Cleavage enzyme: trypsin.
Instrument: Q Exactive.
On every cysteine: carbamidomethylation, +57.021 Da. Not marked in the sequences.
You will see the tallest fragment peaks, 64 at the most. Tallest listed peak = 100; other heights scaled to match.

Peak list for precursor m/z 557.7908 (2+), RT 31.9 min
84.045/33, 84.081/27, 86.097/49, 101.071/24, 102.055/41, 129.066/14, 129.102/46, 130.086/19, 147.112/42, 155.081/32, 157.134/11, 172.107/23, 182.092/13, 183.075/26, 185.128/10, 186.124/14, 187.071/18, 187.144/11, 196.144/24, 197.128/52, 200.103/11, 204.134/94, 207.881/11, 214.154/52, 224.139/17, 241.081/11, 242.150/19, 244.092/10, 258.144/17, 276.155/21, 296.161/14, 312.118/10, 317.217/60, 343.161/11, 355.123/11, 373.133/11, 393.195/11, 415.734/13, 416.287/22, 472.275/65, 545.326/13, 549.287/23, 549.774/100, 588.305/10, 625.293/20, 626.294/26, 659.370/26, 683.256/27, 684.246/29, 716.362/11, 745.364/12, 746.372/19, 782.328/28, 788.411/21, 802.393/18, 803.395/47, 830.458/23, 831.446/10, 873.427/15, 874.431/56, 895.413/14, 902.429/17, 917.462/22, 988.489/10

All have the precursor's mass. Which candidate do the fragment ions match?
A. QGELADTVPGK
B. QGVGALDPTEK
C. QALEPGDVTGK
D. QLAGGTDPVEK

D, which is QLAGGTDPVEK.

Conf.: near certain, 99%
What each peak is: y4 at 472.275, a2 at 214.154, immonium L/I at 86.097, y1-H2O at 129.102, y1 at 147.112, immonium E at 102.055, immonium E-H2O at 84.045, immonium K-NH3 at 84.081, a1 at 101.071, y2 at 276.155, b7-H2O at 625.293, y1-NH3 at 130.086, b2 at 242.150, y8 at 802.393, y2-H2O at 258.144, b2-H2O at 224.139, y9 at 873.427, b3-NH3 at 296.161, y7 at 745.364
Probable co-eluting peptide: QAEENEVLGK/2 at m/z 558.78, with b2 at 200.103, y2 at 204.134, y3 at 317.217, y4 at 416.287, y5 at 545.326, y6 at 659.370, y7 at 788.411, y9 at 988.489